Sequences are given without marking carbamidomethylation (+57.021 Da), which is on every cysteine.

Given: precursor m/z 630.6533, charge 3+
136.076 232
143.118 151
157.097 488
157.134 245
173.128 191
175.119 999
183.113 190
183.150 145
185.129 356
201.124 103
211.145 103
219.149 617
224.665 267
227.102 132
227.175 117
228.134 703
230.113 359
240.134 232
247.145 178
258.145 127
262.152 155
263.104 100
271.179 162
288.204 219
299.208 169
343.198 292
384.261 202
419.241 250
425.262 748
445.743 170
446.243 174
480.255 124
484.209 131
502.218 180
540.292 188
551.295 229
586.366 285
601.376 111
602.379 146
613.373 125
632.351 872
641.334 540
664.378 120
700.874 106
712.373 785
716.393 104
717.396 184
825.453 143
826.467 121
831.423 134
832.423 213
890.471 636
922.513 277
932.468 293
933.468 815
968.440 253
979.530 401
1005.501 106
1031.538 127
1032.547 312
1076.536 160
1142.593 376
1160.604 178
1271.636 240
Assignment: VFDEKEYGPLATDHLR
Confidence in the match: confident
Modifications: none; Matched intensity: 37%; Bond coverage: 12 of 15; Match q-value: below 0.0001; Protein match: Arginine deiminase (arcA, A0ABY6IDI8); Residues: 88-103; Species: Streptomyces peucetius
Labelled peaks:
136.076 232 immonium Y
143.118 151 ?
157.097 488 ?
157.134 245 ?
173.128 191 ?
175.119 999 y1
183.113 190 ?
183.150 145 ?
185.129 356 ?
201.124 103 ?
211.145 103 ?
219.149 617 a2
224.665 267 ?
227.102 132 ?
227.175 117 ?
228.134 703 ?
230.113 359 ?
240.134 232 ?
247.145 178 b2
258.145 127 ?
262.152 155 ?
263.104 100 ?
271.179 162 y2-NH3
288.204 219 y2
299.208 169 ?
343.198 292 ?
384.261 202 ?
419.241 250 ?
425.262 748 y3
445.743 170 ?
446.243 174 ?
480.255 124 ?
484.209 131 ?
502.218 180 internal-DEKE
540.292 188 y4
551.295 229 ?
586.366 285 ?
601.376 111 ?
602.379 146 ?
613.373 125 ?
632.351 872 ?
641.334 540 y5
664.378 120 ?
700.874 106 ?
712.373 785 y6
716.393 104 ?
717.396 184 ?
825.453 143 y7
826.467 121 ?
831.423 134 ?
832.423 213 ?
890.471 636 ?
922.513 277 y8
932.468 293 ?
933.468 815 ?
968.440 253 b8
979.530 401 y9
1005.501 106 ?
1031.538 127 ?
1032.547 312 ?
1076.536 160 ?
1142.593 376 y10
1160.604 178 ?
1271.636 240 y11

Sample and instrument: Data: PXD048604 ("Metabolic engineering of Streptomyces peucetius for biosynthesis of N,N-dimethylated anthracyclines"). The sample was prepared from Streptomyces peucetius subsp. caesius. Digestion: trypsin. Mass spectrometer Q Exactive HF, fragmentation HCD.